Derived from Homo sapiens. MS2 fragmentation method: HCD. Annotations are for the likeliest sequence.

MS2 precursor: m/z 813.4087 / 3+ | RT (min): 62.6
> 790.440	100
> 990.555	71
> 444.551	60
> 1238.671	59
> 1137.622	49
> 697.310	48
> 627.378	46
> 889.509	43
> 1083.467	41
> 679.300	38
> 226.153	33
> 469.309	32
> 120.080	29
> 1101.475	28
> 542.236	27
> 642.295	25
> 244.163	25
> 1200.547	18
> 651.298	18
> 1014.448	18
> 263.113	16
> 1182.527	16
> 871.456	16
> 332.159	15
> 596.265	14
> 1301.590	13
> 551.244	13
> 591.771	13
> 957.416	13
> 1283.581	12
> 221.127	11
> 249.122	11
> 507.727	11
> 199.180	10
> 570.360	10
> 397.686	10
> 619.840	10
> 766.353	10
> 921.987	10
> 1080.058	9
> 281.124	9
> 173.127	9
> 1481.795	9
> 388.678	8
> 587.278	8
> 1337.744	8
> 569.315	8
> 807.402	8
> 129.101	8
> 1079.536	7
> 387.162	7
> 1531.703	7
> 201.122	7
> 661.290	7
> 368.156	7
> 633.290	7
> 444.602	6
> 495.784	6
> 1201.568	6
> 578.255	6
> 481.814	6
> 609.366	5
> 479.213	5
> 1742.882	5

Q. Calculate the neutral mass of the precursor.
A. The expression (m/z − 1.00728) × 3 evaluates to 2437.204 Da.

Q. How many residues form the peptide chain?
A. Length: 22 residues.

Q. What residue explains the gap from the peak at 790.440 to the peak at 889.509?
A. Subtraction gives 99.069, which matches the residue mass of valine (V) (99.068).

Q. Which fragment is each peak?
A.
120.080 → immonium F
129.101 → y1-H2O
173.127 → VT-CO internal
201.122 → VT internal
221.127 → TF-CO internal
226.153 → y2-H2O
244.163 → y2
249.122 → TF internal
263.113 → b2-H2O
281.124 → b2
368.156 → b3
388.678 → b7-H2O^2
397.686 → b7^2
469.309 → y4
479.213 → b8^2
495.784 → y9^2
507.727 → b9^2
542.236 → b10-H2O^2
551.244 → b10^2
569.315 → y10^2
570.360 → y5
578.255 → b5-H2O
591.771 → b11-H2O^2
596.265 → b5
609.366 → y6-H2O
619.840 → y11^2
627.378 → y6
642.295 → b12-H2O^2
651.298 → b12^2
679.300 → b6-H2O
697.310 → b6
766.353 → b14-H2O^2
790.440 → y7
807.402 → prec-H2O^3
871.456 → y16^2
889.509 → y8
921.987 → y17^2
957.416 → b8
990.555 → y9
1014.448 → b9
1083.467 → b10-H2O
1101.475 → b10
1137.622 → y10
1182.527 → b11-H2O
1200.547 → b11
1238.671 → y11
1283.581 → b12-H2O
1301.590 → b12
1337.744 → y12
1481.795 → y14
1531.703 → b14-H2O

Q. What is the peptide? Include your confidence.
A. [Acetyl]-THSVETPYGSVTFTVYGTPKPK
Confidence in the match: secure

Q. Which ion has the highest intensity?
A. What appears at m/z 790.440 is y7, namely the last 7 residues (YGTPKPK), charge 1+.

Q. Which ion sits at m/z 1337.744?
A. The ion y12 accounts for m/z 1337.744: the last 12 residues (VTFTVYGTPKPK), charge 1+.

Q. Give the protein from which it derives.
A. Protein NDRG2 (NDRG2, Q9UN36), residues 40 to 61.